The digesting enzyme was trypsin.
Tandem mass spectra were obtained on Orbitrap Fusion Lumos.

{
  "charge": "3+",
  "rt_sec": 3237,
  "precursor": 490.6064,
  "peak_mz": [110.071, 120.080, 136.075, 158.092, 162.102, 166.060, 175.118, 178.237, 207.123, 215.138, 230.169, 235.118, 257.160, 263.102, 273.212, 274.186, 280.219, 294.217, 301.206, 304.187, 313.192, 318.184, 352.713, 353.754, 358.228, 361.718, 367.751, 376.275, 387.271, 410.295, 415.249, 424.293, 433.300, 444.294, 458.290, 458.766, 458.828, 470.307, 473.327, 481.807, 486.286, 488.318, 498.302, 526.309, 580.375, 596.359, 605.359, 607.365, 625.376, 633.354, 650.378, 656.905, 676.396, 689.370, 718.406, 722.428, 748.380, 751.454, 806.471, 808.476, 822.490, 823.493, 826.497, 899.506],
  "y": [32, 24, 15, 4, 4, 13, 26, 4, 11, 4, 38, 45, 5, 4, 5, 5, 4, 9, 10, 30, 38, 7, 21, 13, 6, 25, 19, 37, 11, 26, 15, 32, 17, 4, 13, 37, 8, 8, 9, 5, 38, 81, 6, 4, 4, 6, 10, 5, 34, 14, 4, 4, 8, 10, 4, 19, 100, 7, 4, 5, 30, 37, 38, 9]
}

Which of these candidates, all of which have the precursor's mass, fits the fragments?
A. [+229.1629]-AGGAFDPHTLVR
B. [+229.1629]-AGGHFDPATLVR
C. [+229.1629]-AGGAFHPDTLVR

A = [+229.1629]-AGGAFDPHTLVR. Matched b and y ions by option: 14 for A, 7 for B and 9 for C.

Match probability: 0.99
Matched peaks:
110.071: immonium H
120.080: immonium F
158.092: y1-NH3
175.118: y1
207.123: int. PH-CO
215.138: int. TL
230.169: tag ion
235.118: int. PH
257.160: y2-NH3
263.102: int. FD
273.212: a1
274.186: y2
301.206: b1
304.187: y5-H2O²⁺
313.192: y5²⁺
352.713: y6-H2O²⁺
358.228: b2
361.718: y6²⁺
387.271: y3
415.249: b3
458.290: a4
470.307: y4-H2O
486.286: b4
488.318: y4
605.359: a5
607.365: y5-H2O
625.376: y5
633.354: b5
722.428: y6
748.380: b6